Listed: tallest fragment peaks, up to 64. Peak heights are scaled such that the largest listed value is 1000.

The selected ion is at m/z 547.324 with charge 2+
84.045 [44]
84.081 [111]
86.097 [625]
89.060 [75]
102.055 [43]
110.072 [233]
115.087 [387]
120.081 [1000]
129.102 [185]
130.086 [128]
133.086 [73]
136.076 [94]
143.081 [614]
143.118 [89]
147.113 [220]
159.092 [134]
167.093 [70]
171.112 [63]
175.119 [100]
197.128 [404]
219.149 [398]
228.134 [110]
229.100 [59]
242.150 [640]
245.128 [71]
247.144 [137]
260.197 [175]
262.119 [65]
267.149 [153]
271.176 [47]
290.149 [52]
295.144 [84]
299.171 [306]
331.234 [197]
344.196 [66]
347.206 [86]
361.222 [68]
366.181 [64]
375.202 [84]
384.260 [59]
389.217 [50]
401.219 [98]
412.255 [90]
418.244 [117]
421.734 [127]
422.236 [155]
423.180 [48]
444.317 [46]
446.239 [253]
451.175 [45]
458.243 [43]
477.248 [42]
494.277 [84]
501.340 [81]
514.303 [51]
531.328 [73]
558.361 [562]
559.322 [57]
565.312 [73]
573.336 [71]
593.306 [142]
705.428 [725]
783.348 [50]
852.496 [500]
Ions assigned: 147.11 is y1 +K; 260.20 is y2 +I; 331.23 is y3 +A; 444.32 is y4 +L; 501.34 is y5 +G; 558.36 is y6 +G; 705.43 is y7 +F; 852.50 is y8 +F; 143.08 is b2 +AA; 242.15 is b3 +V; 389.22 is b4 +F; 593.31 is b6 +FG; 129.10 is y1-H2O; 130.09 is y1-NH3; 115.09 is a2; 361.22 is a4; 565.31 is a6; 143.12 is internal AV-CO; 171.11 is internal AV; 219.15 is internal VF-CO; 228.13 is internal GGL; 247.14 is internal VF; 262.12 is internal FGG; 267.15 is internal FF-CO; 295.14 is internal FF; 299.17 is internal GGLA; 375.20 is internal FGGL; 84.08 is immonium K-NH3; 86.10 is immonium L/I; 120.08 is immonium F
Candidate peptides: {"AAVFFGGLAIK": "99%"}
Mods: none
Molecular formula: C54H84N12O12
Calculated monoisotopic mass: 1092.6332 Da
Share of listed intensity explained: 72%
Bond coverage: 9 of 10
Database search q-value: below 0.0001
Source protein: RNA helicase (ddx39ab, A0A8C4NVU3)
Residues: 144-154
Protein's organism: Dicentrarchus labrax
Residues whose order the peaks leave open: none

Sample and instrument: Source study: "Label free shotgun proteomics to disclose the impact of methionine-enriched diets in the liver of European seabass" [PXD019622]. Sample source (organism): Dicentrarchus labrax. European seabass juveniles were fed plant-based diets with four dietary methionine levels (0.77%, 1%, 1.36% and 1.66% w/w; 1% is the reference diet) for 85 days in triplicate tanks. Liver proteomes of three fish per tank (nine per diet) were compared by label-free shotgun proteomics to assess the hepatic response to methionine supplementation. Sample conditions: material: liver; time: 85 days of feeding. Digest: trypsin. The mass spectrometer used for acquisition was Q Exactive.